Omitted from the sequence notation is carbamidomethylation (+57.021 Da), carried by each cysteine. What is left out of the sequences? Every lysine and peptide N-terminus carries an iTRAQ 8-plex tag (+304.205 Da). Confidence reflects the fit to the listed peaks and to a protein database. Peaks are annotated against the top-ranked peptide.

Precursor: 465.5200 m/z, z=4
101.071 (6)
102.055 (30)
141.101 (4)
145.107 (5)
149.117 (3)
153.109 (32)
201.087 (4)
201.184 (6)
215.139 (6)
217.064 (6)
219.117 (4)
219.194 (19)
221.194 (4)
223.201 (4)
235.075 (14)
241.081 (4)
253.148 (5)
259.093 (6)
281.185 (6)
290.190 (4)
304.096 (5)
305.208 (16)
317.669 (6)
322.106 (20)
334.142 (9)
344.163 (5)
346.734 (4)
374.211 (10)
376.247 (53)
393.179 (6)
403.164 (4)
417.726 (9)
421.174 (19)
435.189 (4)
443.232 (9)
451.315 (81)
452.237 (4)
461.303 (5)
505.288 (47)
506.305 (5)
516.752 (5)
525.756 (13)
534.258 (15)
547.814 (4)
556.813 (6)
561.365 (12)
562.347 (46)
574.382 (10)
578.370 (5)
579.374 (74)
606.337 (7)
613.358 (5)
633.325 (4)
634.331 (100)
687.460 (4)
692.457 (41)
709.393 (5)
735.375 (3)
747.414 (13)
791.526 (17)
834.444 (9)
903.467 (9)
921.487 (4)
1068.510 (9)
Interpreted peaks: immonium Q = 101.071, immonium E = 102.055, internal-SM(+15.99)-H2O = 217.064, internal-SM(+15.99) = 235.075, internal-EE-H2O = 241.081, internal-EE = 259.093, y2(2+) = 290.190, internal-SSM(+15.99)-H2O = 304.096, intact tag = 305.208, internal-SSM(+15.99) = 322.106, internal-SM(+15.99)V = 334.142, y3(2+) = 346.734, b1 = 376.247, internal-SSM(+15.99)V = 421.174, internal-ISSM(+15.99) = 435.189, y1 = 451.315, b2 = 505.288, y7-H2O(2+) = 547.814, y7(2+) = 556.813, y2-H2O = 561.365, y2-NH3 = 562.347, y2 = 579.374, a3 = 606.337, y8(2+) = 613.358, b3 = 634.331, y3 = 692.457, b4 = 747.414, y4 = 791.526, b5 = 834.444, b6-H2O = 903.467, b6 = 921.487, b7 = 1068.510
Peptide: AEEISSM(+15.99)VLQK, probability 0.90
Mods: oxidation on M7
Calculated monoisotopic mass: 1858.0331 Da
Precursor mass error: +9.5 ppm
Cleavages seen: 10 of 10
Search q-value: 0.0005
Source protein: Protein heat shock protein Hsp70 (HSP70A, B7FQ84)
Residues: 118-128
Protein's organism: Phaeodactylum tricornutum
Measured neutral mass: 1858.051 Da
Order taken from the database: none

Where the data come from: The sample analysed here came from Phaeodactylum tricornutum. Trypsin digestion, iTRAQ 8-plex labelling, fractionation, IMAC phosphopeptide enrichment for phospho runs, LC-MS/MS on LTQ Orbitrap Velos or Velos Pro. Experimental condition: material: cells. The protease here was trypsin. What were the spectra measured on? LTQ Orbitrap Velos.